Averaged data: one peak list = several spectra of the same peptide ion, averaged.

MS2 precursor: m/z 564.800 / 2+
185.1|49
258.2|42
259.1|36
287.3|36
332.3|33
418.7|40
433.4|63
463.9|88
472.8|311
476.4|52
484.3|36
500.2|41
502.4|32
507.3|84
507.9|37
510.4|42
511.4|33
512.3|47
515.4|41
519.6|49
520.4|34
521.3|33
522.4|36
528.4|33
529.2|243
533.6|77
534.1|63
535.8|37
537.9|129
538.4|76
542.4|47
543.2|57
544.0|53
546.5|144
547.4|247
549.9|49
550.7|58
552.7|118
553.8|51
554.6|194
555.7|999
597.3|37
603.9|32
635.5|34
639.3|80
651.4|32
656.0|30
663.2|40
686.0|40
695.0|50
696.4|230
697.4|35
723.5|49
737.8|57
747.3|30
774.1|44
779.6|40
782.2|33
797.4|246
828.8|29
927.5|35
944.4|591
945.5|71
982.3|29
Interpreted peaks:
mz,ion
185.1,b2
332.3,b3
433.4,b4
463.9,y8-18(2+)
472.8,y8(2+)
476.4,y4
529.2,y9(2+)
555.7,p-18(2+)
639.3,y5
696.4,y6
697.4,y6 iso1
797.4,y7
927.5,y8-17
944.4,y8
945.5,y8 iso1
Likeliest peptide: AIFTGYESIK
Conf.: 0.99
Calculated mass: 1127.5863 Da | Matched intensity: 53% | Bonds covered: 6 of 9 | Protein's organism: Schizosaccharomyces pombe

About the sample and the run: The sample under study is from Schizosaccharomyces pombe. Fragmented using CID. The fragment scans are low resolution (about ±0.5 m/z).